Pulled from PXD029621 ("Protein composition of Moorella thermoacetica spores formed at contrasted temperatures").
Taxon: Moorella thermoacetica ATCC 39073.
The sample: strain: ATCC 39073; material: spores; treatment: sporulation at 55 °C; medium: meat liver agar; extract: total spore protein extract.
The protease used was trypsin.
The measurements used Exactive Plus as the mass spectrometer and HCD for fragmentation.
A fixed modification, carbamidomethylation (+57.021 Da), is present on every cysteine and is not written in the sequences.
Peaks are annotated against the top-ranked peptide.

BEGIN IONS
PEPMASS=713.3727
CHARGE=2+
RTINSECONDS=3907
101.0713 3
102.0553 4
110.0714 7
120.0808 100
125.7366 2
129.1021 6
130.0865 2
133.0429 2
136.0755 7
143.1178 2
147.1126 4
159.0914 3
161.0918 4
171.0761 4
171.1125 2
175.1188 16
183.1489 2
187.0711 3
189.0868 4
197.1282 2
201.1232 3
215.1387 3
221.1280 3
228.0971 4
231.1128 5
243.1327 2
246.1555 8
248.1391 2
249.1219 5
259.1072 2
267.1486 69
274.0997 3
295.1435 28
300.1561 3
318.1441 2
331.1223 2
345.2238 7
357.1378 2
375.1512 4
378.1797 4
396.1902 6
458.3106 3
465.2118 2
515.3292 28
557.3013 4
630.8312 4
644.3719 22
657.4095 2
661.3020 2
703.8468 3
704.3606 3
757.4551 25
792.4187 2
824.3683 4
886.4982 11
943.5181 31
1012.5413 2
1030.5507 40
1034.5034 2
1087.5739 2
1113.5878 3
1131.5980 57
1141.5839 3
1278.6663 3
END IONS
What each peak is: [(102.0553, "imm E"), (120.0808, "imm F"), (143.1178, "GL-28 internal"), (161.0918, "TS-28 internal"), (171.0761, "TS-18 internal"), (171.1125, "GL internal"), (175.1188, "y1"), (187.0711, "GE internal"), (189.0868, "TS internal"), (215.1387, "EL-28 internal"), (221.1280, "FT-28 internal"), (231.1128, "FT-18 internal"), (243.1327, "EL internal"), (246.1555, "y2"), (249.1219, "FT internal"), (267.1486, "a2"), (295.1435, "b2"), (300.1561, "GEL internal"), (345.2238, "y3"), (375.1512, "TSGE internal"), (378.1797, "b3-18"), (396.1902, "b3"), (458.3106, "y4"), (465.2118, "b4-18"), (515.3292, "y5"), (557.3013, "y11-18^2"), (630.8312, "y12-18^2"), (644.3719, "y6"), (704.3606, "p-18^2"), (757.4551, "y7"), (886.4982, "y8"), (943.5181, "y9"), (1012.5413, "y10-18"), (1030.5507, "y10"), (1113.5878, "y11-18"), (1131.5980, "y11"), (1278.6663, "y12")]
Peptide call: FFTSGELEGLVAR
P(correct): 99%
Chemical formula: C65H100N16O20
Calculated monoisotopic mass: 1424.7300 Da
Precursor error: +0.6 ppm
Explained intensity: 86%
Cleavages seen: 12 of 12
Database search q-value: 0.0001
Source protein: Aspartate--tRNA(Asp/Asn) ligase (aspS, Q2RHW1)
Taxon: Moorella thermoacetica
Precursor neutral mass: 1424.731 Da
Residues the ladder does not order: none